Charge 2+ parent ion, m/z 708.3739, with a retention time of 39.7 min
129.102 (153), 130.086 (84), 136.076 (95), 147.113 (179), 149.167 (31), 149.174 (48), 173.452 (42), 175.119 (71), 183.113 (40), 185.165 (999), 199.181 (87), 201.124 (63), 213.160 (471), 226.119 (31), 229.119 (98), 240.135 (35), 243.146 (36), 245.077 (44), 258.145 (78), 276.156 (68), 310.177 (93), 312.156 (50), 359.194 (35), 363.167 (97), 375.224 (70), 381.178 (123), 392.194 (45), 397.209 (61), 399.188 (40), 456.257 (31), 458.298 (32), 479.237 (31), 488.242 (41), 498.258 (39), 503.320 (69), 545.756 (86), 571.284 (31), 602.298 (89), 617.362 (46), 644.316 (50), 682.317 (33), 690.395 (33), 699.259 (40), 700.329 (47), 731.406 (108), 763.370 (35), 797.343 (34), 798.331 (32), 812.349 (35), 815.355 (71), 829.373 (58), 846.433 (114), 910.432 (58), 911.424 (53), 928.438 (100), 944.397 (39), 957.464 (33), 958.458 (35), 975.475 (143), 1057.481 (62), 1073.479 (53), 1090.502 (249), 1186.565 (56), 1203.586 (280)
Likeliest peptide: VILDEDNNKVEK
Certainty: 99%
Next best: none
Theoretical neutral mass: 1414.7304 Da
Intensity explained: 67%
Backbone bonds with an ion: 10 of 11
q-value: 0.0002
Taxon: Fusobacterium nucleatum
Precursor neutral mass: 1414.733 Da
Order not shown by the fragments: V1-I2
Peaks accounted for:
y1-H2O 129.102
y1-NH3 130.086
y1 147.113
a2 185.165
int LD-CO 201.124
b2 213.160
int LD 229.119
int NK 243.146
int DE 245.077
y2-H2O 258.145
y2 276.156
y3 375.224
int NNKV 456.257
y8-H2O 2+ 479.237
y8 2+ 488.242
y4 503.320
y9 2+ 545.756
y10 2+ 602.298
y5 617.362
y6 731.406
y7 846.433
y8-H2O 957.464
y8-NH3 958.458
y8 975.475
y9-NH3 1073.479
y9 1090.502
y10-NH3 1186.565
y10 1203.586

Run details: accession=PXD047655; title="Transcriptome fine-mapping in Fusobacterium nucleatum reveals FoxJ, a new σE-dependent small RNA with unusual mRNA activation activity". Species: Fusobacterium nucleatum subsp. nucleatum ATCC 23726. Experimental condition: strain: ATCC 23726; material: cells; genome: NZ_CP028109.1. Digestion of the proteins employed trypsin. Instrument used: Orbitrap Fusion. Fragmentation used: HCD.